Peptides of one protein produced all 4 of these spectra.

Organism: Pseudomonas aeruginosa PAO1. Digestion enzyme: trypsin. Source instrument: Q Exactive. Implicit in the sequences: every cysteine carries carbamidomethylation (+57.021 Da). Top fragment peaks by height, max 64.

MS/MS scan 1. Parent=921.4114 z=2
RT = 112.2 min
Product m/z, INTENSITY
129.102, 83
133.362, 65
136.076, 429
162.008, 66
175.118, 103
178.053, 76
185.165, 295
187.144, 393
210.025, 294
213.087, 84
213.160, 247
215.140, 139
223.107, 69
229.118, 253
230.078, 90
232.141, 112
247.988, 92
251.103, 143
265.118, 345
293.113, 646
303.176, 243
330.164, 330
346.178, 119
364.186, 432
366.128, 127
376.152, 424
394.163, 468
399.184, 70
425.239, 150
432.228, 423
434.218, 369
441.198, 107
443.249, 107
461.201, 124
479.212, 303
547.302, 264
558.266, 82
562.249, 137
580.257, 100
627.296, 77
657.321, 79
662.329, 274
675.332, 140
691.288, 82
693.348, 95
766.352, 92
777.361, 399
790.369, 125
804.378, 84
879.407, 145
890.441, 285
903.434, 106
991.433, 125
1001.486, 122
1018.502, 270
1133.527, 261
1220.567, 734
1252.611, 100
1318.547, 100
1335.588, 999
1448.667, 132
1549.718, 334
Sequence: YETIDSDQIDDIMAGR [0.99]
Interpreted peaks: imm(Y) 136.08 | y1+ 175.12 | internal TI-CO 187.14 | internal TI 215.14 | internal ID 229.12 | y2+ 232.14 | a2+ 265.12 | b2+ 293.11 | y3+ 303.18 | internal TID 330.16 | b3-H2O+ 376.15 | b3+ 394.16 | y4+ 434.22 | y5+ 547.30 | y10-H2O++ 558.27 | y6+ 662.33 | b6-H2O+ 691.29 | y14-H2O++ 766.35 | y7+ 777.36 | y8+ 890.44 | y9+ 1018.50 | y10+ 1133.53 | y11+ 1220.57 | y12-NH3+ 1318.55 | y12+ 1335.59 | y13+ 1448.67 | y14+ 1549.72

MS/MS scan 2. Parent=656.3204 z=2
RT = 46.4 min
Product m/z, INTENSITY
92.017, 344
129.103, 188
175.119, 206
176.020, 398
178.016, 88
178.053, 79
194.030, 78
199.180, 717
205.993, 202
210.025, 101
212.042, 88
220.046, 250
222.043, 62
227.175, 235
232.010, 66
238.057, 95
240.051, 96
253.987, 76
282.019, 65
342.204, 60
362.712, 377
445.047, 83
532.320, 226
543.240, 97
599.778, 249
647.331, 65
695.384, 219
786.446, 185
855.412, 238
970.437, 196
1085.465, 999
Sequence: IIDDCYGTAKR [0.99]
Interpreted peaks: y1+ 175.12 | a2+ 199.18 | b2+ 227.18 | b3+ 342.20 | y5+ 532.32 | y9++ 543.24 | y10++ 599.78 | y6+ 695.38 | y7+ 855.41 | y8+ 970.44 | y9+ 1085.47

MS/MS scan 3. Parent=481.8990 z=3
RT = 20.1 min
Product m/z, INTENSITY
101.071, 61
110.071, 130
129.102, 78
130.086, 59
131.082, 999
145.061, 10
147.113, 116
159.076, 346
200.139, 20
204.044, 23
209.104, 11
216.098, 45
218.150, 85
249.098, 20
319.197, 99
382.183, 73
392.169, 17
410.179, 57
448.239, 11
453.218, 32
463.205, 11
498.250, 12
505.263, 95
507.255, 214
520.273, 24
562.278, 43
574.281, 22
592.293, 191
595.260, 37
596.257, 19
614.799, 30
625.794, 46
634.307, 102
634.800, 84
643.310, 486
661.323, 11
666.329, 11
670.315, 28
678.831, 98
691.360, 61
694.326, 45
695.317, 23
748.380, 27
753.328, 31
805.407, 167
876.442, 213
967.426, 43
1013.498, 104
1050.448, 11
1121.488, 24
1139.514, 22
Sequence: SAGSQHANVSGETAK [0.99]
Interpreted peaks: imm(Q) 101.07 | imm(H) 110.07 | y1-H2O+ 129.10 | y1-NH3+ 130.09 | a2+ 131.08 | internal GS 145.06 | y1+ 147.11 | b2+ 159.08 | y2-H2O+ 200.14 | internal HA 209.10 | b3+ 216.10 | y2+ 218.15 | y3+ 319.20 | internal GSQH 410.18 | y4+ 448.24 | y10-H2O++ 498.25 | y5+ 505.26 | y10++ 507.26 | y11-H2O++ 562.28 | y6-H2O+ 574.28 | y6+ 592.29 | y12++ 614.80 | y13-H2O++ 634.31 | y13-NH3++ 634.80 | y13++ 643.31 | y14-NH3++ 670.32 | y14++ 678.83 | y7+ 691.36 | b8+ 753.33 | y8+ 805.41 | y9+ 876.44 | y10+ 1013.50

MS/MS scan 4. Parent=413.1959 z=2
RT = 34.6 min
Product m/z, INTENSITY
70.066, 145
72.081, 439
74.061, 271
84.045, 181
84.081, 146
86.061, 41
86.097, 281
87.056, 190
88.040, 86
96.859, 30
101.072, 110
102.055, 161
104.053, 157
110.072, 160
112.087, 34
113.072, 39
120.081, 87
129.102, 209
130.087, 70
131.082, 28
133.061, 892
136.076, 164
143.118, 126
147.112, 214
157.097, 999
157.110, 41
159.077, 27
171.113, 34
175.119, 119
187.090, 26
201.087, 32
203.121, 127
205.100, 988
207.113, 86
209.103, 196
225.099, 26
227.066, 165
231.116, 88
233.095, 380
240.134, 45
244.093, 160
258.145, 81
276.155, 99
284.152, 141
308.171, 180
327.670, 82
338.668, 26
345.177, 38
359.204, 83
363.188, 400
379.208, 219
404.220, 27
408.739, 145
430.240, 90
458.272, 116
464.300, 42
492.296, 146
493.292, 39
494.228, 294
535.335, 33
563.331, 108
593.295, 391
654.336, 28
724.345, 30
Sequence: TMVMSEK [0.99]
Interpreted peaks: imm(V) 72.08 | a1+ 74.06 | imm(E-H2O) 84.05 | imm(K-NH3) 84.08 | imm(E) 102.06 | imm(M) 104.05 | y1-H2O+ 129.10 | y1-NH3+ 130.09 | y1+ 147.11 | a2+ 205.10 | b2+ 233.10 | y2-H2O+ 258.15 | y2+ 276.16 | y3-H2O+ 345.18 | y3+ 363.19 | y4+ 494.23 | y5+ 593.30 | y6+ 724.35
Apparently also in the isolation window: AHVALAEN [z=2] - y1+ 133.06 | b2+ 209.10 | b3+ 308.17 | b4+ 379.21 | b5+ 492.30 | b6+ 563.33

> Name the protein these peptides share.
ATP-dependent zinc metalloprotease FtsH (ftsH, Q9HV48).

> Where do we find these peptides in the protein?
TMVMSEK (402-408), SAGSQHANVSGETAK (532-546), IIDDCYGTAKR (555-565), YETIDSDQIDDIMAGR (584-599).

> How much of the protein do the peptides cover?
covered=49; length=639 residues; coverage=8%